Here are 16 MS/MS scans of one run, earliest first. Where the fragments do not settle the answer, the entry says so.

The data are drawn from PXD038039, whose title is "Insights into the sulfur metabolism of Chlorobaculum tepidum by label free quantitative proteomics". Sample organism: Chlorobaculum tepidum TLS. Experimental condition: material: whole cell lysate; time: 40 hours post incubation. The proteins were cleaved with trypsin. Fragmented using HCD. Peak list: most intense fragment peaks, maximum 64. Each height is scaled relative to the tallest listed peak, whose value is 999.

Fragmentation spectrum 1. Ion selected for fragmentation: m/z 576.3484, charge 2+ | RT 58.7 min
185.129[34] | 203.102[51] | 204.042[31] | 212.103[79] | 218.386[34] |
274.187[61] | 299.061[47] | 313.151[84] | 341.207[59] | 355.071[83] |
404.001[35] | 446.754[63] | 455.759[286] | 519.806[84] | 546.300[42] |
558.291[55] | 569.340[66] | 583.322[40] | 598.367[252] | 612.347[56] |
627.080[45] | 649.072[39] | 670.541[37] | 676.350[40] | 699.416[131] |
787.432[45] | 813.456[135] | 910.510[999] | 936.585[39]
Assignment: LKPNTPQVVR, 0.99
Marked peaks:
274.187,y2
598.367,y5
699.416,y6
813.456,y7
910.510,y8
455.759,y8++
519.806,y9++
341.207,y6-H2O++
446.754,y8-H2O++
212.103,PN internal
313.151,PNT internal

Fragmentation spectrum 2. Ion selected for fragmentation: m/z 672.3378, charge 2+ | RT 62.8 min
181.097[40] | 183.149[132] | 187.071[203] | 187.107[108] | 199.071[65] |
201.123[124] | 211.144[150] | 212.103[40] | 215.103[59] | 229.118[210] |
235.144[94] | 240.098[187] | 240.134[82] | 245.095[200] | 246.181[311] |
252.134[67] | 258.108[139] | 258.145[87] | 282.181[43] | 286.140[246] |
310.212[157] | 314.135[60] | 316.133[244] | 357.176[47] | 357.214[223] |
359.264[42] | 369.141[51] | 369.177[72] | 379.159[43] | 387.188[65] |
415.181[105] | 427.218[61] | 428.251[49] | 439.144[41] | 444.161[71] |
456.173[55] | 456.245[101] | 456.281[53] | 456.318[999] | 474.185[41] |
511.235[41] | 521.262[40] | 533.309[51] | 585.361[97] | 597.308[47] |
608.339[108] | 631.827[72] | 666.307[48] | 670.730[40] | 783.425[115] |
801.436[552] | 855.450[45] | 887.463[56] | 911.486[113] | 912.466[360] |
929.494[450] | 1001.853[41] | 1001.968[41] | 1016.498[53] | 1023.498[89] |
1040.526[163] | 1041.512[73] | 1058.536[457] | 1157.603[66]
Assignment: ADVEQESEPIVK, 0.99
Marked peaks:
246.181,y2
359.264,y3
456.318,y4
585.361,y5
801.436,y7
929.494,y8
1058.536,y9
1157.603,y10
187.071,b2
286.140,b3
415.181,b4
783.425,y7-H2O
911.486,y8-H2O
912.466,y8-NH3
456.245,y8-H2O++
1040.526,y9-H2O
1041.512,y9-NH3
521.262,y9-NH3++
258.145,a3
387.188,a4
183.149,PI-CO internal
187.107,DV-CO internal
201.123,VE-CO internal
211.144,PI internal
215.103,DV internal
229.118,VE internal
240.098,EQ-H2O internal
258.108,EQ internal
310.212,PIV internal
314.135,SEP internal
357.176,VEQ internal
427.218,SEPI internal
474.185,EQES internal

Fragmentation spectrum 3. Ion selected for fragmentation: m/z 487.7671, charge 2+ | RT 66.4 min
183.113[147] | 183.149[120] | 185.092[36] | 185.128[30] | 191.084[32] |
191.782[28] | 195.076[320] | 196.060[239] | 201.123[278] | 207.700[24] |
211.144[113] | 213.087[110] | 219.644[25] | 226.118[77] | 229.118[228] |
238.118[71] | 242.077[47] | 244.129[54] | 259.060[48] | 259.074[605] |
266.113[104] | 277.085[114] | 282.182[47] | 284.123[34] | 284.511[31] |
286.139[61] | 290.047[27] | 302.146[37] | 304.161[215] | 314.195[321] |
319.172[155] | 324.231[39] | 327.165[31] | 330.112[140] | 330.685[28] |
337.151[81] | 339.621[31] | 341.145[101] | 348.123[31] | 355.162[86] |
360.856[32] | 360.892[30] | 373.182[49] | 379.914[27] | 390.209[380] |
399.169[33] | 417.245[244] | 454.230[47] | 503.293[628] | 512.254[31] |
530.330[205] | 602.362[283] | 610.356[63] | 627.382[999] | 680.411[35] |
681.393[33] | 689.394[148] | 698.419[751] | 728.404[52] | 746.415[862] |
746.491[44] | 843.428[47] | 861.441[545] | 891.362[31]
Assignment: LDGSVLAGSR, 0.99
Marked peaks:
319.172,y3
390.209,y4
503.293,y5
602.362,y6
689.394,y7
746.415,y8
861.441,y9
229.118,b2
286.139,b3
302.146,y3-NH3
373.182,y4-NH3
728.404,y8-H2O
843.428,y9-H2O
355.162,b4-H2O
454.230,b5-H2O
201.123,a2
226.118,GSV-H2O internal
244.129,GSV internal
Probably co-isolated: EM[Oxidation]APLIER (2+, m/z 487.75): b2 277.085, y2 304.161, b3 348.123, y3 417.245, y4 530.330, y5 627.382, y6 698.419

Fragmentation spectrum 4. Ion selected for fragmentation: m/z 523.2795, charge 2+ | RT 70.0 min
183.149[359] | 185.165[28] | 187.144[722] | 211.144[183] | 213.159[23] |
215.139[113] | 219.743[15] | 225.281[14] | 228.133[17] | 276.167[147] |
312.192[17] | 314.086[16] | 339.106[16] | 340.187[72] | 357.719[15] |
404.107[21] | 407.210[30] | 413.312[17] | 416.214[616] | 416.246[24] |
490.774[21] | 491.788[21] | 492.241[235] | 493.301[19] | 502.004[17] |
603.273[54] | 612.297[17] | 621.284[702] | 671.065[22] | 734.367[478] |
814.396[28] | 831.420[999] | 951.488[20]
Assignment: TLPLESETR, 0.99
Marked peaks:
276.167,y2
492.241,y4
621.284,y5
734.367,y6
831.420,y7
416.214,y7++
215.139,b2
312.192,b3
603.273,y5-H2O
814.396,y7-NH3
407.210,y7-H2O++
187.144,a2
183.149,LP-CO internal
211.144,LP internal
340.187,PLE internal

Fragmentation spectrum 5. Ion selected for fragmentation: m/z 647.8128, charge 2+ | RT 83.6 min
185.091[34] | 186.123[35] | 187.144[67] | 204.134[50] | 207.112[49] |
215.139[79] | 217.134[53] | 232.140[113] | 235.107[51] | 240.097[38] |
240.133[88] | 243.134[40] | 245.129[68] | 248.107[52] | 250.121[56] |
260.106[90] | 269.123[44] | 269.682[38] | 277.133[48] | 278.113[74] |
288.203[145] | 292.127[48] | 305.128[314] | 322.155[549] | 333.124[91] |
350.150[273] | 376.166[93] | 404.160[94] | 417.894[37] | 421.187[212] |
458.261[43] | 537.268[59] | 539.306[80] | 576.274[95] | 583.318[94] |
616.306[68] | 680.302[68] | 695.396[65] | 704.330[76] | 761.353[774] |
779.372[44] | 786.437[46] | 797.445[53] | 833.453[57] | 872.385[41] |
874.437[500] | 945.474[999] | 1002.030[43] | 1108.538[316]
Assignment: WYALGQTNEGR, 0.99
Marked peaks:
232.140,y2
576.274,y5
704.330,y6
761.353,y7
874.437,y8
945.474,y9
1108.538,y10
350.150,b2
421.187,b3
322.155,a2
207.112,YA-CO internal
235.107,YA internal

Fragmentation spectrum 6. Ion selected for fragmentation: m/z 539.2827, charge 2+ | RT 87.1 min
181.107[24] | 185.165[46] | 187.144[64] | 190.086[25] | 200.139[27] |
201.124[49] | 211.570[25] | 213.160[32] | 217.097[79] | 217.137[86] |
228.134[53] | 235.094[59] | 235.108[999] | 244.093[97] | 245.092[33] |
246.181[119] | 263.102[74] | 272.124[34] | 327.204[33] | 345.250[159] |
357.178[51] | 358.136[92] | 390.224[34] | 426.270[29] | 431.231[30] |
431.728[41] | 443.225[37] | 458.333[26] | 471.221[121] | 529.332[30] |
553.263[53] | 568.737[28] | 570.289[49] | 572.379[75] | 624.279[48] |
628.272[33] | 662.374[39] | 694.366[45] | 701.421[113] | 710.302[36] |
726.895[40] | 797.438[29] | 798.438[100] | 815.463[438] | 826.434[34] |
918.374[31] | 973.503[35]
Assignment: DFNENIVVK, 0.99
Marked peaks:
246.181,y2
345.250,y3
458.333,y4
572.379,y5
701.421,y6
815.463,y7
263.102,b2
798.438,y7-NH3
245.092,b2-H2O
235.108,a2
185.165,IV-CO internal
200.139,NI-CO internal
213.160,IV internal
228.134,NI internal
244.093,NE internal
327.204,NIV internal
357.178,ENI internal
358.136,NEN internal
426.270,NIVV internal
471.221,NENI internal

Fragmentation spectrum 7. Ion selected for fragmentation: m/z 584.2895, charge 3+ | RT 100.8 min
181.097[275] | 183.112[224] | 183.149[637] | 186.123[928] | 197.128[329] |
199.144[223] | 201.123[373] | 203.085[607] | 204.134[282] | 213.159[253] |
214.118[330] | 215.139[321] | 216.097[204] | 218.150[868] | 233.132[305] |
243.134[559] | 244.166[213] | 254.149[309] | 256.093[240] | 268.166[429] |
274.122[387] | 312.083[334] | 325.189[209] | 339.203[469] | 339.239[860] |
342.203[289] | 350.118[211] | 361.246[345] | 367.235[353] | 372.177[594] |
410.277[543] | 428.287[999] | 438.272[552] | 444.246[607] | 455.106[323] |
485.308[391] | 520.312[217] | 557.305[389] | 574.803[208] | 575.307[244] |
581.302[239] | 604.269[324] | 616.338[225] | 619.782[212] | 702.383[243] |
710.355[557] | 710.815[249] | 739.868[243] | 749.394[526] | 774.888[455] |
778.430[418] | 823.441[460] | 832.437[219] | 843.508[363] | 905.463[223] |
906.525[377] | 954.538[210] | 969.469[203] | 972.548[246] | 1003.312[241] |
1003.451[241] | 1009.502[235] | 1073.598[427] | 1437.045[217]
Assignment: MAAMDSATENAKELIR, 0.90
Marked peaks:
843.508,y7
972.548,y8
1073.598,y9
616.338,y11++
774.888,y14++
203.085,b2
274.122,b3
954.538,y8-H2O

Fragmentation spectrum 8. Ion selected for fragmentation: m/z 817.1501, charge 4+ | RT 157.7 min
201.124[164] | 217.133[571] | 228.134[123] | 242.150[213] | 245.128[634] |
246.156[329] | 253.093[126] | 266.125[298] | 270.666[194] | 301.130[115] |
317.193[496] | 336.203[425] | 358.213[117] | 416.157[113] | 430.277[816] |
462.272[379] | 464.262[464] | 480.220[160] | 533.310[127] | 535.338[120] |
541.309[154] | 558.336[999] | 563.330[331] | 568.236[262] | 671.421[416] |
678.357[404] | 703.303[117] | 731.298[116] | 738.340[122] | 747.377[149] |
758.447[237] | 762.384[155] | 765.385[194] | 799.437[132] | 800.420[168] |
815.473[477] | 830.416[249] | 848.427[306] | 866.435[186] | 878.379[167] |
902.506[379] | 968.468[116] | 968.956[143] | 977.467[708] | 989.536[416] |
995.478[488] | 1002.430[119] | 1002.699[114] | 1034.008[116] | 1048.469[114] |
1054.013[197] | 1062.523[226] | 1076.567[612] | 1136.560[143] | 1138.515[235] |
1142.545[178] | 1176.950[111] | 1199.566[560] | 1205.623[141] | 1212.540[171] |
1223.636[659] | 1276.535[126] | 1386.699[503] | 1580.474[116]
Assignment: VVHQVDSTEFGISDIDHYFSSSGSLQLAAR, 0.99
Marked peaks:
246.156,y2
317.193,y3
430.277,y4
558.336,y5
671.421,y6
758.447,y7
815.473,y8
902.506,y9
989.536,y10
1076.567,y11
1223.636,y12
1386.699,y13
762.384,y14++
977.467,y18++
1034.008,y19++
1062.523,y20++
336.203,b3
464.262,b4
563.330,b5
678.357,b6
765.385,b7
866.435,b8
995.478,b9
1142.545,b10
1199.566,b11
541.309,y5-NH3
1205.623,y12-H2O
968.468,y18-H2O++
968.956,y18-NH3++
1054.013,y20-NH3++
747.377,b7-H2O
848.427,b8-H2O
535.338,a5
201.124,IS internal
228.134,QV internal
242.150,LQ internal
253.093,DH internal
266.125,HQ internal
301.130,HY internal
416.157,DHY internal
480.220,HQVD internal

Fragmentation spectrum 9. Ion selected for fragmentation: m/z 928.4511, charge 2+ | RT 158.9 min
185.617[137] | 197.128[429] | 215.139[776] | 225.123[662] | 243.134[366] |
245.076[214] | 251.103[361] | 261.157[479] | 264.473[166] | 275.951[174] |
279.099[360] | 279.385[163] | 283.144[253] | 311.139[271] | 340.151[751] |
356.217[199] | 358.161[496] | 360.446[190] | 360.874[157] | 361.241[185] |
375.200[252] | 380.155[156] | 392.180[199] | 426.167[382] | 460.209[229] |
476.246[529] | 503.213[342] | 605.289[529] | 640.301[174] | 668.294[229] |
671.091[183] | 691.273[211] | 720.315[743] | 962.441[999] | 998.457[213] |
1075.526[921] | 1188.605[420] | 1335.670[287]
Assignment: ELDYFLIELDETNNK, 0.99
Marked peaks:
261.157,y2
375.200,y3
476.246,y4
605.289,y5
720.315,y6
962.441,y8
1075.526,y9
1188.605,y10
1335.670,y11
243.134,b2
358.161,b3
668.294,b5
225.123,b2-H2O
340.151,b3-H2O
503.213,b4-H2O
215.139,a2
640.301,a5
245.076,DE internal
251.103,DY-CO internal
279.099,DY internal
283.144,YF-CO internal
311.139,YF internal
356.217,LIE internal
392.180,LDY internal
426.167,DYF internal

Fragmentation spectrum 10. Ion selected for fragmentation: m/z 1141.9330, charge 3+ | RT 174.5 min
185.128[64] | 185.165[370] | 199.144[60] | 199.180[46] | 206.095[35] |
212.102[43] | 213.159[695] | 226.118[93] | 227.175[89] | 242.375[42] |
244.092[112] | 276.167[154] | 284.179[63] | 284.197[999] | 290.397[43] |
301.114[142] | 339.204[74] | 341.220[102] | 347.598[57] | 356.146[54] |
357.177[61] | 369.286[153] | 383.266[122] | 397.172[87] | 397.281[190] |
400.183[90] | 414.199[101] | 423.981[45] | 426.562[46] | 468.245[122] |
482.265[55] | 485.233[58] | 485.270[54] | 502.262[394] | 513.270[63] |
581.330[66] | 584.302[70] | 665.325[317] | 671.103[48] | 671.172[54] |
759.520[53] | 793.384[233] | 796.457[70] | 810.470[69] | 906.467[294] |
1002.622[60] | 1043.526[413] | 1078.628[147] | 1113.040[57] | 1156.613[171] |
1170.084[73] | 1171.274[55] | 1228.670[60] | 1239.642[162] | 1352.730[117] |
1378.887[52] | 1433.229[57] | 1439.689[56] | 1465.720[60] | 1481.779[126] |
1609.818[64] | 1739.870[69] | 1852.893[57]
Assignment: IVAIVGNEIILASDVNEQELM[Oxidation]LHLQYPETR, 0.90
Marked peaks:
276.167,y2
502.262,y4
665.325,y5
793.384,y6
906.467,y7
1043.526,y8
1156.613,y9
213.159,b2
284.197,b3
397.281,b4
796.457,b8
485.233,y4-NH3
1239.642,y10-CH4SO
1352.730,y11-CH4SO
1481.779,y12-CH4SO
185.165,a2
369.286,a4
185.128,AI internal
199.180,II-CO internal
227.175,II internal
244.092,NE internal
301.114,GNE internal
341.220,AIVG internal
357.177,NEI internal
383.266,VAIV internal
400.183,VGNE internal
414.199,GNEI internal

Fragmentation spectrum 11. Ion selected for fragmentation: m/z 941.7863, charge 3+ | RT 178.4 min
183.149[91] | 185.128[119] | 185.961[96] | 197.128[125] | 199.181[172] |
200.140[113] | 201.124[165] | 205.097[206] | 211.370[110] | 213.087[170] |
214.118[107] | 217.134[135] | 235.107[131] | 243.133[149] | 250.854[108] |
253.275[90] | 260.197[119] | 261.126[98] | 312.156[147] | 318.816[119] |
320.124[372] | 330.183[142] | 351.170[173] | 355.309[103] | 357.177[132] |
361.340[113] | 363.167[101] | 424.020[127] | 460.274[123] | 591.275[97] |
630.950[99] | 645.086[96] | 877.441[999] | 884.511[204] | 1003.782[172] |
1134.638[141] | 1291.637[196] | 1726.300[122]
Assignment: GFDLM[Oxidation]VNVFGADHIDEYPDVLEALK, 0.90
Marked peaks:
260.197,y2
460.274,y4
884.511,y8
1291.637,y11
205.097,b2
320.124,b3
312.156,PDV internal

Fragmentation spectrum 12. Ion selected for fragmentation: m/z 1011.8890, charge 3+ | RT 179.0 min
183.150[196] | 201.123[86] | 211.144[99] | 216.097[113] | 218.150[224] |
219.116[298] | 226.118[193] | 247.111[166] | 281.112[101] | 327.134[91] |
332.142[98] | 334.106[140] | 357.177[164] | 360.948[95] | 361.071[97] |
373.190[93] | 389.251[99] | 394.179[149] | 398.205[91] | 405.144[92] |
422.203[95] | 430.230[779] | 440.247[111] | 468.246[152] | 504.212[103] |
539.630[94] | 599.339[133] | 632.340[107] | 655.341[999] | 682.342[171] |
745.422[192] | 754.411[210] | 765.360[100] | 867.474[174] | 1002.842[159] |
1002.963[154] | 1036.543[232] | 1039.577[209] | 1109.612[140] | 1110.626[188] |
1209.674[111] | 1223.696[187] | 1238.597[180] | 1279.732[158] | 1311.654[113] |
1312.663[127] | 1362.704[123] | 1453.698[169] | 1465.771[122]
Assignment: GVDTLLGKPVEVAADM[Oxidation]VVLATAIVPQPDAK, 0.90
Marked peaks:
218.150,y2
430.230,y4
655.341,y6
754.411,y7
1039.577,y10
1110.626,y11
1223.696,y12
599.339,b6
1109.612,b11
1279.732,b13
1465.771,b15
201.123,y2-NH3
468.246,b5-H2O
219.116,M[Oxidation]V-CO internal
226.118,PQ internal
247.111,M[Oxidation]V internal
334.106,ADM[Oxidation] internal
357.177,VAAD internal
405.144,AADM[Oxidation] internal

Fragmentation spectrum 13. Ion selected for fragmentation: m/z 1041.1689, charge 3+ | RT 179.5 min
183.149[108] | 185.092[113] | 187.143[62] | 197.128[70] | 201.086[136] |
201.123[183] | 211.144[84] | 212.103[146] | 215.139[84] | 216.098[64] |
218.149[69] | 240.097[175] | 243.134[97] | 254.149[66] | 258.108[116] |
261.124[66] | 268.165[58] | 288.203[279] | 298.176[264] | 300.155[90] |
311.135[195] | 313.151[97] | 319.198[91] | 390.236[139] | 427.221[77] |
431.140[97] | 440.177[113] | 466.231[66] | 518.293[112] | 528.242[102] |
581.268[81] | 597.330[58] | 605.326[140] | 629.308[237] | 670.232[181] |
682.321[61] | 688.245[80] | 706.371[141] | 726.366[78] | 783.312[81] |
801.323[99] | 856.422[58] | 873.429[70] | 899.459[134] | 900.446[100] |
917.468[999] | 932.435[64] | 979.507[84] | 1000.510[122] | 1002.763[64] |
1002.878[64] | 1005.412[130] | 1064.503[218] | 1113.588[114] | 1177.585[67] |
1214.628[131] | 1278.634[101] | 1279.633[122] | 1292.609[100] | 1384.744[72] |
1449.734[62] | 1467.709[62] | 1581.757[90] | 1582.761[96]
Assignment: EQAEDDLFGPLSEIEGLTLM[Oxidation]PNTSGAATAK, 0.90
Marked peaks:
218.149,y2
319.198,y3
390.236,y4
518.293,y6
605.326,y7
706.371,y8
917.468,y10
1064.503,y11
1177.585,y12
1278.634,y13
258.108,b2
688.245,b6
801.323,b7
1005.412,b9
201.123,y2-NH3
899.459,y10-H2O
900.446,y10-NH3
1000.510,y11-CH4SO
1113.588,y12-CH4SO
1214.628,y13-CH4SO
1384.744,y15-CH4SO
240.097,b2-H2O
311.135,b3-H2O
440.177,b4-H2O
670.232,b6-H2O
783.312,b7-H2O
183.149,PL-CO internal
187.143,LT-CO internal
197.128,LT-H2O internal
201.086,AE internal
211.144,PL internal
212.103,PN internal
215.139,LT internal
216.098,NT internal
243.134,EI internal
268.165,GPL internal
298.176,PLS internal
300.155,IEG internal
313.151,PNT internal
427.221,PLSE internal
431.140,AEDD internal
528.242,PNTSGA internal
1279.633,y13 M+1

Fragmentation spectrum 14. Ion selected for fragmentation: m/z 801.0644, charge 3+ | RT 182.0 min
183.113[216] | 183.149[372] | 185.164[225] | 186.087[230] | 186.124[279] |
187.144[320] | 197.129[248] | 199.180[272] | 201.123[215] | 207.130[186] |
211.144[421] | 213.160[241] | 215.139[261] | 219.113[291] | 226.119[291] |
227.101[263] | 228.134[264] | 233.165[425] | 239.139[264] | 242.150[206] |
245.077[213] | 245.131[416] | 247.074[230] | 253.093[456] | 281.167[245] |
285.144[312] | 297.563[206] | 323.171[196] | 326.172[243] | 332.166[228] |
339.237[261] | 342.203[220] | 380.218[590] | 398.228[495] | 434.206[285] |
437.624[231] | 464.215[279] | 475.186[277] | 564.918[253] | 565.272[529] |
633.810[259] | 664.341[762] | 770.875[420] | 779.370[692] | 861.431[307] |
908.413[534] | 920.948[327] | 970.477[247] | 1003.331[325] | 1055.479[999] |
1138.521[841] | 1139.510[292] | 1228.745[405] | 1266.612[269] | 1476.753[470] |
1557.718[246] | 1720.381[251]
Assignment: SLYPRQVFFPM[Oxidation]TGEKDGWAR, 0.60
Marked peaks:
245.131,y4++
861.431,y7
1557.718,y13
779.370,y13++
201.123,b2
770.875,b13++
183.113,b2-H2O

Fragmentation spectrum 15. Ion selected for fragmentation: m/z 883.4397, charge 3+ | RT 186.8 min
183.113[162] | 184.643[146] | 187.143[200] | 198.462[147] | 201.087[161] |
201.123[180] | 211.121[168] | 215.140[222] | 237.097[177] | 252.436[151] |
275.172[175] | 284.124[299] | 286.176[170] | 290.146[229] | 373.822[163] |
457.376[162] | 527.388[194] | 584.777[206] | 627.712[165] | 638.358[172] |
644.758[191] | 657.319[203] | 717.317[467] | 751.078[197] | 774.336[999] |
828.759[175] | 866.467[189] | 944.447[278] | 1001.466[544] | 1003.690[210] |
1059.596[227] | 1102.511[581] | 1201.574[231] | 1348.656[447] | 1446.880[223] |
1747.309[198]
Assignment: DSVTLALTEAEAVFVTGGLGPTNDDR, 0.90
Marked peaks:
290.146,y2
717.317,y6
774.336,y7
944.447,y9
1001.466,y10
1102.511,y11
1348.656,y13
284.124,b3-H2O
183.113,VT-H2O internal
187.143,TL-CO internal
201.087,EA internal
201.123,VT internal
215.140,TL internal
286.176,TLA internal

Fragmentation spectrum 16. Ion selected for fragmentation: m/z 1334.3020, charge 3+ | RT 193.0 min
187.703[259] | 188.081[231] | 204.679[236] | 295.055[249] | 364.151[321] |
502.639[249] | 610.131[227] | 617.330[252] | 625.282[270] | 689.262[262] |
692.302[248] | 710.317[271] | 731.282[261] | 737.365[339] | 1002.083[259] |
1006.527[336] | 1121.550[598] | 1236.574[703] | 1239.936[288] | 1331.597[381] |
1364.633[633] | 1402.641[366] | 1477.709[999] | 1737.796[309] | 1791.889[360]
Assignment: EAYFQAVSNSSWAHEGYLVAAEILQDDEFLAELER, 0.60
Marked peaks:
617.330,y5
1006.527,y8
1121.550,y9
1236.574,y10
1364.633,y11
1477.709,y12
364.151,b3
710.317,b6
692.302,b6-H2O